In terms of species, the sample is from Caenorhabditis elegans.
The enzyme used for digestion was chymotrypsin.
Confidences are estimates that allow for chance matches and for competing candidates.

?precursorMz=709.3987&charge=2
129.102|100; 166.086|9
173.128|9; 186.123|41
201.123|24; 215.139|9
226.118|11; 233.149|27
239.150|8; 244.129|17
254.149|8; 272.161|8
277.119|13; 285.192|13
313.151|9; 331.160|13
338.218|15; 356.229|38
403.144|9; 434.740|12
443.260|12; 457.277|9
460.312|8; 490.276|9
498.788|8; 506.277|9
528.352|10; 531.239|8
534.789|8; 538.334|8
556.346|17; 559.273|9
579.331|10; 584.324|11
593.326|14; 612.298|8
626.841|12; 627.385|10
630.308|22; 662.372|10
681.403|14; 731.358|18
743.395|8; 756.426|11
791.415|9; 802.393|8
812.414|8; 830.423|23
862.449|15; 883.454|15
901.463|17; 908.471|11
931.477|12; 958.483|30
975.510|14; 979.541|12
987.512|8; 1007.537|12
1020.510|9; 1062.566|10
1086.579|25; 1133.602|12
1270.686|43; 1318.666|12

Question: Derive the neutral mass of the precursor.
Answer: It comes to 1416.783 Da, via (m/z − 1.00728) × 2.

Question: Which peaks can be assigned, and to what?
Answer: 233.149 y2 | 460.312 y4 | 662.372 y6 | 791.415 y7 | 862.449 y8 | 1062.566 y10 | 1133.602 y11 | 285.192 b3 | 356.229 b4 | 443.260 b5 | 556.346 b6 | 627.385 b7 | 756.426 b8 | 958.483 b10 | 1086.579 b11 | 593.326 b12^2+ | 215.139 y2-H2O | 338.218 b4-H2O | 538.334 b6-H2O | 534.789 b11-H2O^2+ | 584.324 b12-H2O^2+ | 129.102 a2 | 528.352 a6 | 173.128 int(SL-CO) | 186.123 int(GK) | 201.123 int(SL) | 244.129 int(DK) | 254.149 int(ASL-H2O) | 272.161 int(ASL) | 313.151 int(SDK-H2O) | 331.160 int(SDK) | 403.144 int(AESD)

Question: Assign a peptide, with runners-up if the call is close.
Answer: VGKASLAESDKVTL (confidence 0.99)

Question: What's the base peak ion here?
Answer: m/z 129.102 is labelled a2, which refers to the first 2 residues (VG), charge 1+, minus CO.